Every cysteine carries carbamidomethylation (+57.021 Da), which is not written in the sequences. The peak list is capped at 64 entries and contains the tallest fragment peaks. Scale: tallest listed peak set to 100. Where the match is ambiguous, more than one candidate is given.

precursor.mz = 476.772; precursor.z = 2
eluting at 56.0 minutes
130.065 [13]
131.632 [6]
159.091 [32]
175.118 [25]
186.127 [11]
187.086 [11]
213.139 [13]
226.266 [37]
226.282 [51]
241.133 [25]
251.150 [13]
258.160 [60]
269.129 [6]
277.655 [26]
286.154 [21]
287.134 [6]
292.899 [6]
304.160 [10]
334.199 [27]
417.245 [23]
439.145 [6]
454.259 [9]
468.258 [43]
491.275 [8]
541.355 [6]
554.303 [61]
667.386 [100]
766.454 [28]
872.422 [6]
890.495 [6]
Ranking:
* WVIHIER (prob. 0.99)
PTMs: none | Molecular formula: C45H69N13O10 | Intensity explained: 68% | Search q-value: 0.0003 | Measured neutral mass: 951.529 Da | Order not shown by the fragments: none
Annotated peaks:
y1 175.12
y2 304.16
y3 417.25
y4 554.30
y4++ 277.66
y5 667.39
y5++ 334.20
y6 766.45
b2 286.15
y2-NH3 287.13
a2 258.16
precursor-NH3++ 468.26
int(IH) 251.15
Imm-W 159.09

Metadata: The study's record names Synechocystis sp. PCC 6803 and Chlamydomonas reinhardtii. Conditions of this sample: extract: co-immunoprecipitation eluate, in-gel trypsin digest. Digested with trypsin. Fragmentation type: HCD.